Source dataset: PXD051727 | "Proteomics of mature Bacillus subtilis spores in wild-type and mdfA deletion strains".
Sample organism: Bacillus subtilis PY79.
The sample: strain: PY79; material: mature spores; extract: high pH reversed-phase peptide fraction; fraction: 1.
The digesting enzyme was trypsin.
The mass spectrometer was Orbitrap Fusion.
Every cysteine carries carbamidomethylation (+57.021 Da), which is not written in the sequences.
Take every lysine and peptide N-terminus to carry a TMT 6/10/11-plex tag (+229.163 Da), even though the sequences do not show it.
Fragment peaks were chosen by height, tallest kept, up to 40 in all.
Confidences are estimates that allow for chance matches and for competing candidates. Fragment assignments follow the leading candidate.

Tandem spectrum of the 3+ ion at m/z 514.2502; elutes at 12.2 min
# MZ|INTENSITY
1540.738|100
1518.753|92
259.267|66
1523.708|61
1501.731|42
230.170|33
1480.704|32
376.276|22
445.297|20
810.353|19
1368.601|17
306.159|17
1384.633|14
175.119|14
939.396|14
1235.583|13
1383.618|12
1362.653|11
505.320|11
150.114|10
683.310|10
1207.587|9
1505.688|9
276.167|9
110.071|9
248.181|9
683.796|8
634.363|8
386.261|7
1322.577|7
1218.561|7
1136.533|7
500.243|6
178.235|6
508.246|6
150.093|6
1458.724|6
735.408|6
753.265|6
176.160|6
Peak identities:
175.119: y1
230.170: whole tag
306.159: y2
508.246: parent-H2O 3+
810.353: y7
939.396: y8
1207.587: a9
1218.561: b9-NH3
1235.583: b9
1540.738: parent
Proposed sequence: SREEAANPEMR with a sodium ion in place of a proton (+21.982 Da) (unlocalised)
Confidence: toss-up, 40%
Observed mass: 1539.729 Da